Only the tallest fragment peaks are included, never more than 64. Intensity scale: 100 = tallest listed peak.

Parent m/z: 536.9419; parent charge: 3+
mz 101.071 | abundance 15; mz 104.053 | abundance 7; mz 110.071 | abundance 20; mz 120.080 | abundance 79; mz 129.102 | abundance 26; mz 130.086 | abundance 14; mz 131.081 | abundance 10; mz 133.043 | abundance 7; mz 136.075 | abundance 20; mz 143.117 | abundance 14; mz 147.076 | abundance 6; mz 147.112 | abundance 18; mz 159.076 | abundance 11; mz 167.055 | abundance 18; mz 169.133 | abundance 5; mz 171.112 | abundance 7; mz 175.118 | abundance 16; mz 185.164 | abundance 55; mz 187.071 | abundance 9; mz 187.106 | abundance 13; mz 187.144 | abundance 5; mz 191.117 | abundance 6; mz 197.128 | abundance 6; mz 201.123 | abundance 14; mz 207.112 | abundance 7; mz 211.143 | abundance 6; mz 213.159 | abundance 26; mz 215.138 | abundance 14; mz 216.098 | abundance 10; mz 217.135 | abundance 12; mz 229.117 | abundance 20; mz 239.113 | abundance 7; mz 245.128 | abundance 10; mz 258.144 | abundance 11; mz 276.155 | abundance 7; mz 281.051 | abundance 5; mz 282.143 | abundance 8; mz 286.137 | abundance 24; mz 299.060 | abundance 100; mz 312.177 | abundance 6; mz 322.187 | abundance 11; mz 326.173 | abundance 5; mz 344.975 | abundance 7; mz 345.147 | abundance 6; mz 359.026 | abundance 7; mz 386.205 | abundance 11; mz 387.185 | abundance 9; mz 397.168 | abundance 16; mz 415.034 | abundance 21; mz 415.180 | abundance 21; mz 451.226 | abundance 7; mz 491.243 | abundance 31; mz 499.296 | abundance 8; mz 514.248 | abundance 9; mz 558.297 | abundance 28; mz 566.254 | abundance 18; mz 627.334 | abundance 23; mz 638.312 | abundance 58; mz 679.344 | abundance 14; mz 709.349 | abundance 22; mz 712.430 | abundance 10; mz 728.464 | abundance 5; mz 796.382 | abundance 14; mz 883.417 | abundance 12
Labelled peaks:
y1 +K: 147.112
y2 +E: 276.155
y4 +SQ: 491.243
y5 +F: 638.312
y6 +A: 709.349
y7 +S: 796.382
y8 +S: 883.417
b2 +IV: 213.159
b6: 627.334
y1-H2O: 129.102
y1-NH3: 130.086
y2-H2O: 258.144
y3-H2O: 386.205
y3-NH3: 387.185
a2: 185.164
internal VEG: 286.137
internal EGLD: 415.180
imm Q: 101.071
imm F: 120.080
Match: IVEGLDVSSAFSQEK, 99%
Mods: none; Error: -0.2 ppm; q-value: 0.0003

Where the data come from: Digest: trypsin. The instrument in this experiment was Q Exactive. Note that fragments of known charge are reported as if singly charged.